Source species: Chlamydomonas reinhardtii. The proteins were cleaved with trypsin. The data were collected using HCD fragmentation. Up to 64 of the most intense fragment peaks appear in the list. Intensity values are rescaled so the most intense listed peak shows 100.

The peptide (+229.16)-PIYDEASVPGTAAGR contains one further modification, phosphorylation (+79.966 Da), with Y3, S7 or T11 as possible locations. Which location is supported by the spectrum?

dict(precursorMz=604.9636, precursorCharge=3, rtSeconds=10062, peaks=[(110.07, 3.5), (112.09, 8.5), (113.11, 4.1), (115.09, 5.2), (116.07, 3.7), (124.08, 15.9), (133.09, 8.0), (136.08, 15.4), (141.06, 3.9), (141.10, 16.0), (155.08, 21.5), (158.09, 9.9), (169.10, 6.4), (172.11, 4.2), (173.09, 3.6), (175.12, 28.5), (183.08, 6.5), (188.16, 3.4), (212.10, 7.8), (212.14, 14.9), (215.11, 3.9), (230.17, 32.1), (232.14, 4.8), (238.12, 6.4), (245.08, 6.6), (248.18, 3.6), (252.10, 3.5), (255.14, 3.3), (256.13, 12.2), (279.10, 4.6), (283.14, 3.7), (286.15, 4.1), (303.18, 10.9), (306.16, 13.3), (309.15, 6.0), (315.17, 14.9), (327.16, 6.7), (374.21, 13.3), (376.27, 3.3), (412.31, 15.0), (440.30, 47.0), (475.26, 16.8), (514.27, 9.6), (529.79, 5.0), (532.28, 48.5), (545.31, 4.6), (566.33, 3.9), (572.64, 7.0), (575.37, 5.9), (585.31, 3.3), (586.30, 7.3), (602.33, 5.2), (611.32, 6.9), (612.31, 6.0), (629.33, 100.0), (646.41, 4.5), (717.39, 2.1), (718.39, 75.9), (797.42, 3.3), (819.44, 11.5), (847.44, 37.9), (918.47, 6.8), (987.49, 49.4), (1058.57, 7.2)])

Putting the modification on S7 matches b(4) at 718.39, b(5) at 847.44 and b(6) at 918.47; putting it on Y3 does not. y(5) at 475.26, y(6) at 532.28 and y(7) at 629.33 will fit S7 but will not fit T11. Site: S7. Peptide: (+229.16)-PIYDEAS(+79.97)VPGTAAGR.

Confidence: 0.99
Explained peaks: 112.09 imm(R-NH3), 136.08 imm(Y), 155.08 internal PG, 158.09 y(1)-NH3, 173.09 internal TA, 175.12 y(1), 215.11 y(2)-NH3, 230.17 intact tag, 232.14 y(2), 238.12 internal PGT-H2O, 245.08 internal DE, 256.13 internal PGT, 279.10 internal YD, 286.15 y(3)-NH3, 303.18 y(3), 306.16 y(7)-H2O(2+), 315.17 y(7)(2+), 327.16 internal PGTA, 374.21 y(4), 412.31 a(2), 440.30 b(2), 475.26 y(5), 514.27 y(6)-H2O, 532.28 y(6), 575.37 a(3), 611.32 y(7)-H2O, 612.31 y(7)-NH3, 629.33 y(7), 718.39 b(4), 797.42 y(9)-H3PO4, 819.44 a(5), 847.44 b(5), 918.47 b(6), 987.49 b(7)-H3PO4